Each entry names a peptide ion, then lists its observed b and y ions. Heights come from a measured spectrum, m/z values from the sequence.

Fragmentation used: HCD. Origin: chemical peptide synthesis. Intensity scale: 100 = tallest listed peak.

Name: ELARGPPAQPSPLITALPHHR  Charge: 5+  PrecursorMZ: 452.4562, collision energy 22
175.119/3% y1
225.122/2% y3 2+
243.134/2% b2
273.648/10% y4 2+
277.824/3% y7 3+
312.178/3% y2
312.677/2% b6 2+
315.519/3% y8 3+
330.190/3% y5 2+
365.709/5% y6 2+
385.565/39% y10 3+
396.722/5% b8 2+
414.575/2% y11 3+
416.233/31% y7 2+
446.926/17% y12 3+
449.237/6% y3
460.751/27% b9 2+
472.775/40% y8 2+
509.277/56% b10 2+
529.317/11% y9 2+
545.642/10% y15 3+
546.290/38% y4
552.793/7% b11 2+
577.843/100% y10 2+
601.320/2% b12 2+
657.862/3% b13 2+
659.374/8% y5
669.886/12% y12 2+
730.411/4% y6
792.436/5% b8
831.458/10% y7
920.495/6% b9
944.542/4% y8

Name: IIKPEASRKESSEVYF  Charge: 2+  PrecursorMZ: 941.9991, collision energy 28
166.086/2% y1
227.175/21% b2
329.150/20% y2
355.270/6% b3
576.840/2% b10 2+
581.366/3% b5
652.403/2% b6
728.394/31% b13 2+
764.868/46% y13 2+
777.928/95% b14 2+
828.915/98% y14 2+
859.460/86% b15 2+
885.457/9% y15 2+
895.536/5% b8
1023.631/4% b9
1152.674/7% b10
1231.595/4% y10
1239.706/3% b11
1302.632/7% y11
1326.738/3% b12
1431.675/3% y12
1455.780/8% b13
1528.728/100% y13
1554.849/3% b14
1656.823/7% y14

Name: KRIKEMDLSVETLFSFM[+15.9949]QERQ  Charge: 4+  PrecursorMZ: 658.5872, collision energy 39
147.076/100% y1
285.203/5% b2
303.178/25% y2
354.161/6% y5 2+
427.695/6% y6 2+
432.220/27% y3
451.250/5% b7 2+
507.792/13% b8 2+
551.308/32% b9 2+
560.279/54% y4
600.842/35% b10 2+
665.363/27% b11 2+
707.314/31% y5
715.887/32% b12 2+
772.429/19% b13 2+
786.465/6% b6
854.383/13% y6
901.492/20% b7
941.415/24% y7
1014.576/8% b8
1088.483/7% y8
1101.609/7% b9

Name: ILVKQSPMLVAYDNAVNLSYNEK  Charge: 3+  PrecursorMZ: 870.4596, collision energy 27
147.113/22% y1
227.175/42% b2
390.198/29% y3
505.807/60% b9 2+
553.262/36% y4
555.341/54% b10 2+
590.860/20% b11 2+
640.294/73% y5
669.429/15% b6
753.378/33% y6
822.445/37% b15 2+
867.421/100% y7
897.523/50% b8
966.489/73% y8
1010.607/37% b9
1037.526/32% y9
1078.520/17% y19 2+
1109.675/38% b10
1151.569/27% y10
1180.712/21% b11
1266.596/48% y11
1429.659/38% y12
1500.697/17% y13

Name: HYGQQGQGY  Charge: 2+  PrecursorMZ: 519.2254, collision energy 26
182.081/40% y1
239.103/78% y2
301.130/7% b2
307.638/6% b5 2+
336.148/15% b6 2+
358.151/2% b3
367.161/5% y3
400.178/7% b7 2+
424.183/6% y4
428.688/26% b8 2+
486.210/21% b4
552.241/4% y5
614.268/47% b5
671.290/25% b6
799.348/100% b7
856.370/42% b8

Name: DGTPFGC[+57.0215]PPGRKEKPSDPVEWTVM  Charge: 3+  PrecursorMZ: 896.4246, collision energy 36
150.058/100% y1
173.056/41% b2
249.127/92% y2
274.103/70% b3
350.174/6% y3
518.225/6% b5
536.254/4% y4
575.246/4% b6
735.277/12% b7
856.415/8% b16 2+
861.417/12% y7
913.928/23% b17 2+
962.455/8% b18 2+
976.999/9% y17 2+
1011.989/15% b19 2+
1076.510/30% b20 2+
1169.550/12% b21 2+
1207.585/6% y21 2+
1220.073/12% b22 2+

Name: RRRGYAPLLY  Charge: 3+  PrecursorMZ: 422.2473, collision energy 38
157.108/3% b2 2+
182.081/88% y1
235.159/4% b3 2+
263.670/4% b4 2+
295.165/11% y2
313.210/3% b2
345.201/13% b5 2+
380.720/83% b6 2+
429.246/100% b7 2+
485.788/80% b8 2+
526.332/1% b4
542.330/5% b9 2+
689.395/1% b5
760.432/1% b6
857.485/2% b7
970.569/2% b8